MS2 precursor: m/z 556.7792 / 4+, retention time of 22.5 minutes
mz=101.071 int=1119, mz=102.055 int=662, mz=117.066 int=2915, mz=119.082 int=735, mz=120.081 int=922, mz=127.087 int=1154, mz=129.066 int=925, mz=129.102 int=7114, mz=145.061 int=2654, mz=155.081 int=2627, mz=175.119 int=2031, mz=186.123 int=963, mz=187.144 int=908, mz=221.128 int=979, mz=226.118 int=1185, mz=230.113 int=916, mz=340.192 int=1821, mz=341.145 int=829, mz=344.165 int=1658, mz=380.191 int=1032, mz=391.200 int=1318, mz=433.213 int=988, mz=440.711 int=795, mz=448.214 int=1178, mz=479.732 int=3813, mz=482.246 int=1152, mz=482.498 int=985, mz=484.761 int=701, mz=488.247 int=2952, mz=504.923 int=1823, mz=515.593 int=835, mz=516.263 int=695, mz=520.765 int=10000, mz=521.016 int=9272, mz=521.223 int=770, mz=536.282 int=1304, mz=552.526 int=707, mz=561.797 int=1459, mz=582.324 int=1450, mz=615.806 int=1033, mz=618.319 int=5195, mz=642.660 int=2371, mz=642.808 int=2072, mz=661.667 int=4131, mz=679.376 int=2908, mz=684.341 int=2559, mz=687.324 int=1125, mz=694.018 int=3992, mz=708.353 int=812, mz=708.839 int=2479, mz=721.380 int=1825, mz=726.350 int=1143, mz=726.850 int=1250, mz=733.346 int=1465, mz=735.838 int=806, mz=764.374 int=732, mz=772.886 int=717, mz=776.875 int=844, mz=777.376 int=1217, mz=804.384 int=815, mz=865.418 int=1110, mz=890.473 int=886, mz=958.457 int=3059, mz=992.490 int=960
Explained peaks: 175.119 y1 | 448.214 y4 | 618.319 y6 | 733.346 y7 | 804.384 y8 | 958.457 y10 | 479.732 y10++ | 615.806 y13++ | 708.839 y15++ | 772.886 y16++ | 515.593 y16+++ | 642.660 y20+++ | 661.667 y21+++ | 694.018 y22+++ | 520.765 y22++++ | 145.061 b2 | 764.374 y16-NH3++ | 117.066 a2 | 552.526 prec-NH3++++ | 226.118 int. PGA | 341.145 int. PGAN[Deamidated] | 380.191 int. PGPQ | 536.282 int. PGPQGV | 101.071 imm Q | 102.055 imm E | 521.016 y22++++ isotope
Top candidate: GSPGPQGVKGESGKPGAN[Deamidated]GLSGER, probability 99%
Modified residues: deamidation on N18
Formula: C91H150N30O35
Monoisotopic mass: 2223.0880 Da
Share of listed intensity explained: 54%
Cleavages seen: 12 of 23
Precursor neutral mass: 2223.088 Da
Residues whose order the peaks leave open: G1-S2, P5-V8, G10-E11, S12-K14, P15-G16, G19-L20, S21-E23

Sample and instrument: The specimen is from Homo sapiens. Recorded for this sample: method: strong cation exchange fractionation; extract: strong cation exchange peptide fraction; fraction: SCX fraction 5. Proteins were digested with trypsin. Method used for fragmentation: HCD.